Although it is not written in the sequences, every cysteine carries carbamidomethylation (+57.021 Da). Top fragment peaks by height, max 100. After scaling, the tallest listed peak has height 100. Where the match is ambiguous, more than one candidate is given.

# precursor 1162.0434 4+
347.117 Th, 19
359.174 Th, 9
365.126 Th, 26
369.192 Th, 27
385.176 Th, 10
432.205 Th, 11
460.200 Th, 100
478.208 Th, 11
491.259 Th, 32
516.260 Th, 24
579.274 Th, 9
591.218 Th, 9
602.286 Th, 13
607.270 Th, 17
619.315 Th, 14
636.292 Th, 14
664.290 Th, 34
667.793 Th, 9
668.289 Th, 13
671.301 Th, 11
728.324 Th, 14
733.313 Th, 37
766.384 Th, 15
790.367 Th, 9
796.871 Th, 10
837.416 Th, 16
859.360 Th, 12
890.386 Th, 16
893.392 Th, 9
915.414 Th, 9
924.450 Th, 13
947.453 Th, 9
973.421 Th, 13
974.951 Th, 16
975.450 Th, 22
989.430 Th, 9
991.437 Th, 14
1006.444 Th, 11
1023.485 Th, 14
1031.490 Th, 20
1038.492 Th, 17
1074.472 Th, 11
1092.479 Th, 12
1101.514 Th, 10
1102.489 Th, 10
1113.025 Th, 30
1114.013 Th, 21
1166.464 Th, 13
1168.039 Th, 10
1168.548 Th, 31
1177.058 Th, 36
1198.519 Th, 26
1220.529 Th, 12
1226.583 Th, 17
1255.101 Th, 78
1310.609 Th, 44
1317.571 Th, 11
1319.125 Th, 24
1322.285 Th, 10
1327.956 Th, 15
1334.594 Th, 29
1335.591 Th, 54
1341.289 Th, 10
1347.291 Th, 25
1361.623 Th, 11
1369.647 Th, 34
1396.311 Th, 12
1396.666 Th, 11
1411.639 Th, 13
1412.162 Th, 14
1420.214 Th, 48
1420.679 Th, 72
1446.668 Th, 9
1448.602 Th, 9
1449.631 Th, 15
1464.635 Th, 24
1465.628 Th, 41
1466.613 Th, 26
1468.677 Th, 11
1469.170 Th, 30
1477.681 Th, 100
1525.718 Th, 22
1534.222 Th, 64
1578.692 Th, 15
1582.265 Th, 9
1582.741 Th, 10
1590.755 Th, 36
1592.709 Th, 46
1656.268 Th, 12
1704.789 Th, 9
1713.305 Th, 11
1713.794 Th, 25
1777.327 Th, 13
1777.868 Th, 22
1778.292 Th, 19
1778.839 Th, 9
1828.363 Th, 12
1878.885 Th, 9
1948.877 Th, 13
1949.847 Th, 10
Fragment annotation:
WC internal 347.117
NML internal 359.174
CFG internal 365.126
a(3) 432.205
b(3) 460.200
y(4) 491.259
a(4) 579.274
y(5)-NH3 602.286
b(4) 607.270
y(5) 619.315
a(5) 636.292
b(5) 664.290
y(11) 2+ 668.289
y(6) 766.384
y(13) 2+ 796.871
y(7) 837.416
b(7) 890.386
y(8) 924.450
b(8)-H2O 973.421
y(16) 2+ 974.951
y(16) 2+ iso1 975.450
b(8) 991.437
y(17) 2+ 1031.490
y(9) 1038.492
b(9)-H2O 1074.472
b(9) 1092.479
y(18) 2+ 1113.025
y(19)-H2O 2+ 1168.039
y(19)-NH3 2+ 1168.548
y(19) 2+ 1177.058
y(10) 1198.519
b(11) 1220.529
y(20) 2+ 1226.583
y(21) 2+ 1255.101
y(22)-NH3 2+ 1310.609
b(12)-NH3 1317.571
y(22) 2+ 1319.125
y(35) 3+ 1327.956
b(12) 1334.594
y(11) 1335.591
y(23) 2+ 1369.647
y(24)-NH3 2+ 1411.639
b(13)-NH3 1448.602
y(12) 1464.635
b(13) 1465.628
y(25)-H2O 2+ 1468.677
y(25)-NH3 2+ 1469.170
y(25) 2+ 1477.681
y(26)-NH3 2+ 1525.718
y(26) 2+ 1534.222
b(14) 1578.692
b(28)-H2O 2+ 1582.265
b(28)-NH3 2+ 1582.741
y(27) 2+ 1590.755
y(13) 1592.709
y(28) 2+ 1656.268
y(29)-NH3 2+ 1704.789
y(29) 2+ 1713.305
y(29) 2+ iso1 1713.794
y(31) 2+ 1777.327
y(16) 1948.877
Likeliest peptide: IWCFGPETTGANMLIDTTQGVQYLNEIKEHCNSAFQWASK (very high)
Precursor mass error: -1.4 ppm
Cleavages seen: 29 of 39
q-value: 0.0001
Protein: Putative translation elongation factor 2 family protein (TGGT1_205470, A0A125YJ59)
Residues: 623-662
Order taken from the database: I1-C3, P6-E7, G10-A11, D16-T17, N25-I27, W37-K40

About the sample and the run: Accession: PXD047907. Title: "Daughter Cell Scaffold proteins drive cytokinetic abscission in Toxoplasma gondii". Organism(s): Toxoplasma gondii GT1. Recorded for this sample: material: tachyzoites. Digestion enzyme: trypsin. Acquisition instrument: Q Exactive.